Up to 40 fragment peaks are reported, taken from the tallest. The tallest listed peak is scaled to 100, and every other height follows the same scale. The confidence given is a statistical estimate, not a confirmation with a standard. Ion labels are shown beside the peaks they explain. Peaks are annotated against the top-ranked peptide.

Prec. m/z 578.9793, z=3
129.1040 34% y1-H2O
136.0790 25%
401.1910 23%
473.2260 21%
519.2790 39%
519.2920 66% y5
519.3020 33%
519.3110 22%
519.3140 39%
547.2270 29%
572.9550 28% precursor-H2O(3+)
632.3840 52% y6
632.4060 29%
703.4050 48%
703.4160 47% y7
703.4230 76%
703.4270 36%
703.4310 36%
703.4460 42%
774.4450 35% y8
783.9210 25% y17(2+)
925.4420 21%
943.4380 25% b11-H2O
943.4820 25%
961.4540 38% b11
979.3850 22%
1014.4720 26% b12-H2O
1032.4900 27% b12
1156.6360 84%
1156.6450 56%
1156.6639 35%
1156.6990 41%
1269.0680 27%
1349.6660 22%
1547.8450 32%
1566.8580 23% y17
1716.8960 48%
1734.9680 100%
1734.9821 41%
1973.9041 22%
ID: APSSKSTSGGTAALGCLVK
ID confidence: 90%
Molecular formula: C72H127N21O26S
Calculated mass: 1733.8982 Da
Intensity explained: 28%
Cleavages seen: 5 of 18
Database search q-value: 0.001
Order taken from the database: A1-P2, S3-T11, G15-K19

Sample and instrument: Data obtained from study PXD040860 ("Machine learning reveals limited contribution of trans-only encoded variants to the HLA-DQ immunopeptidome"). Material from Homo sapiens was analysed. Recorded for this sample: run type: fraction series; strain: IHW09075; material: HLA-homozygous B lymphoblastoid cells; medium: RPMI with 15% fetal bovine serum and sodium pyruvate; extract: HLA-DQ-bound peptides (SPVL3 antibody affinity eluate); fraction: RP-HPLC fraction 19. Which protease was used? None; the peptides were measured undigested. Mass spectrometer: TripleTOF 5600.